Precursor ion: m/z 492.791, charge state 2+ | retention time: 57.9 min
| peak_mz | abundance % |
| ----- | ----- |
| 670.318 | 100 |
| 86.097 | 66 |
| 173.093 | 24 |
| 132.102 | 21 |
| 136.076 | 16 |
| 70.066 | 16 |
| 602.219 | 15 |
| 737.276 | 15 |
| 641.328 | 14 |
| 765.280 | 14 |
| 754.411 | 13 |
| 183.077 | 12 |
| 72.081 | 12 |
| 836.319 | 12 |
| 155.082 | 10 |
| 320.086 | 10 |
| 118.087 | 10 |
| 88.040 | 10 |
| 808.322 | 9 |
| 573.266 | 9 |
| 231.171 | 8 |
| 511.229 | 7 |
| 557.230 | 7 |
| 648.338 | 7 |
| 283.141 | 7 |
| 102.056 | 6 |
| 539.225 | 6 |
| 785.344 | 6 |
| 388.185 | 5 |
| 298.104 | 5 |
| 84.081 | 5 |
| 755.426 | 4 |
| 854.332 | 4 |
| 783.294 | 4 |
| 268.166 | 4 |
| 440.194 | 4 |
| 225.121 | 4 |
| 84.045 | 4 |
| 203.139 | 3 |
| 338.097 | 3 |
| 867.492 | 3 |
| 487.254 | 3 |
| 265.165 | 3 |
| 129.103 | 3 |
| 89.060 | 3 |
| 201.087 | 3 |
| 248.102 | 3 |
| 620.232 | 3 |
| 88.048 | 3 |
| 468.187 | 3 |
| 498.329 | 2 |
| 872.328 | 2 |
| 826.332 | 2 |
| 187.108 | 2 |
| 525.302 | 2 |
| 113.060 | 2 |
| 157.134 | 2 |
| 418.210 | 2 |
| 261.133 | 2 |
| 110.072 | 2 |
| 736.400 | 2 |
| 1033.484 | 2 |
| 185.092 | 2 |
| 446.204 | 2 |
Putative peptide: KETQPGLLV - 0.80
Observed mass: 983.567 Da
Fragment assignments: 118.087 y1, 231.171 y2, 498.329 y5, 487.254 b4, 641.328 b6, 754.411 b7, 867.492 b8, 736.400 b7-H2O, 268.166 internal-PGL, 283.141 internal-QPG, 70.066 immonium P, 72.081 immonium V, 84.045 immonium E-H2O, 84.081 immonium K-NH3, 86.097 immonium L/I, 102.056 immonium E

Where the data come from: Sample species: Homo sapiens. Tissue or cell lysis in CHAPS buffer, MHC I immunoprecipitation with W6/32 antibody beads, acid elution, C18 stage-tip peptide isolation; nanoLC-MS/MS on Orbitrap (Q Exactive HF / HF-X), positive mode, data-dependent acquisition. The sample: extract: MHC class I immunoprecipitated peptides. Keep in mind that nobody digested this sample with a protease before measuring it.